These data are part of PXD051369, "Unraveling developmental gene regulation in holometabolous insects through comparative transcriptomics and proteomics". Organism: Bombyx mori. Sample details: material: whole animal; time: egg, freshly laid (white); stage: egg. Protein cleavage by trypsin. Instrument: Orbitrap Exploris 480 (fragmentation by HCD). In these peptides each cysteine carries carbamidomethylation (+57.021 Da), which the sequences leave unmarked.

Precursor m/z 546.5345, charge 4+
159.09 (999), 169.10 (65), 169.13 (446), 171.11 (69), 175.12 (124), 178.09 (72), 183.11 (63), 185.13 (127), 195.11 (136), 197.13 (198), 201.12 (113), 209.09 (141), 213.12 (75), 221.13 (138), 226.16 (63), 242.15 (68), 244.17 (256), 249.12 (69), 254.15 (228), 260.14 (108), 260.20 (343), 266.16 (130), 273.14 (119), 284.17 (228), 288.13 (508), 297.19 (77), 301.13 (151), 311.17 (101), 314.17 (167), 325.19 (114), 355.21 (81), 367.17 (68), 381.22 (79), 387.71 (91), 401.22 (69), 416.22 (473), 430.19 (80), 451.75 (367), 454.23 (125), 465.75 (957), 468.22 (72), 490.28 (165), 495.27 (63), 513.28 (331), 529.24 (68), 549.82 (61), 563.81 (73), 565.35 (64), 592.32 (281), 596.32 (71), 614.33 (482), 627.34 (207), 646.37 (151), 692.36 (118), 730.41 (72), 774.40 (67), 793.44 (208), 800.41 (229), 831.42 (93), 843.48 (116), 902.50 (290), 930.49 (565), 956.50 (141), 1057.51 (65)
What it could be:
#1 RVAYHFGVPVGAEWTGTAHK, 99%
Molecular formula: C101H147N29O26
Matched intensity: 67%
Neutral mass: 2182.109 Da
Termini: one end was not made by the enzyme
Marked peaks:
159.09 999 imm(W)
169.10 65 ?
169.13 446 internal-VP-28
171.11 69 internal-VA
175.12 124 ?
178.09 72 ?
183.11 63 ?
185.13 127 ?
195.11 136 ?
197.13 198 internal-VP
201.12 113 ?
209.09 141 ?
213.12 75 ?
221.13 138 ?
226.16 63 ?
242.15 68 ?
244.17 256 ?
249.12 69 ?
254.15 228 internal-GVP
260.14 108 ?
260.20 343 ?
266.16 130 ?
273.14 119 internal-YH-28
284.17 228 y2
288.13 508 internal-WT
297.19 77 ?
301.13 151 internal-YH
311.17 101 ?
314.17 167 b5^2+
325.19 114 internal-PVGA
355.21 81 y3
367.17 68 internal-GTAH
381.22 79 ?
387.71 91 b6^2+
401.22 69 ?
416.22 473 b7^2+
430.19 80 ?
451.75 367 ?
454.23 125 ?
465.75 957 b8^2+
468.22 72 ?
490.28 165 b4
495.27 63 y5-18
513.28 331 y5
529.24 68 ?
549.82 61 ?
563.81 73 b10^2+
565.35 64 ?
592.32 281 b11^2+
596.32 71 y6-18
614.33 482 y6
627.34 207 b5
646.37 151 ?
692.36 118 b13^2+
730.41 72 ?
774.40 67 b6
793.44 208 ?
800.41 229 y7
831.42 93 b7
843.48 116 ?
902.50 290 a8
930.49 565 b8
956.50 141 ?
1057.51 65 y10